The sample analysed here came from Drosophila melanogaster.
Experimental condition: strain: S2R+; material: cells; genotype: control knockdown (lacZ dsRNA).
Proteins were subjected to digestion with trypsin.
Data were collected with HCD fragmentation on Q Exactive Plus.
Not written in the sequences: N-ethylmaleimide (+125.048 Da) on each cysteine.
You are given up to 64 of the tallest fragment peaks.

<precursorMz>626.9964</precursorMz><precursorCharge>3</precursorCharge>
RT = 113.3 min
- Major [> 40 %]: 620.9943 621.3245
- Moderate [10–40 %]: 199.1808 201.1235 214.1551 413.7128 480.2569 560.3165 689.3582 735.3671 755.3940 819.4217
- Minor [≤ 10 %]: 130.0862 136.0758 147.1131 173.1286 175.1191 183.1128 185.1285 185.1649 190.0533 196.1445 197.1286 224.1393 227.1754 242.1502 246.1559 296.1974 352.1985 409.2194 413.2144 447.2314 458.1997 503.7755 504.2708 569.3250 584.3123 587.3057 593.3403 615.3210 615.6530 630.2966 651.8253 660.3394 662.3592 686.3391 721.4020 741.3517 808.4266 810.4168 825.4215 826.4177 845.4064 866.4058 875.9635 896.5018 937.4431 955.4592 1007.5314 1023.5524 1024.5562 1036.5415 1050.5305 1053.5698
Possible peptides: {"QLQADRLVEHELSNAR": 0.99}
Modified residues: none
Calculated monoisotopic mass: 1877.9708 Da
Precursor error: -1.8 ppm
Explained intensity: 65%
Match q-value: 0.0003
Fragment annotation:
m/z 173.1286: internal-LS-28
m/z 175.1191: y1
m/z 183.1128: internal-LS-18
m/z 201.1235: internal-LS
m/z 214.1551: a2
m/z 224.1393: b2-18
m/z 242.1502: b2
m/z 246.1559: y2
m/z 352.1985: b3-18
m/z 413.7128: y7^2+
m/z 447.2314: y4
m/z 560.3165: y5
m/z 584.3123: y10^2+
m/z 587.3057: b10-17^2+
m/z 620.9943: prec-18^3+
m/z 621.3245: prec-17^3+
m/z 651.8253: b11-17^2+
m/z 660.3394: b11^2+
m/z 662.3592: y11^2+
m/z 689.3582: y6
m/z 755.3940: y13^2+
m/z 808.4266: b7-17
m/z 810.4168: y14-18^2+
m/z 819.4217: y14^2+
m/z 826.4177: y7
m/z 875.9635: y15^2+
m/z 937.4431: y8-18
m/z 955.4592: y8
m/z 1036.5415: b9-17
m/z 1053.5698: b9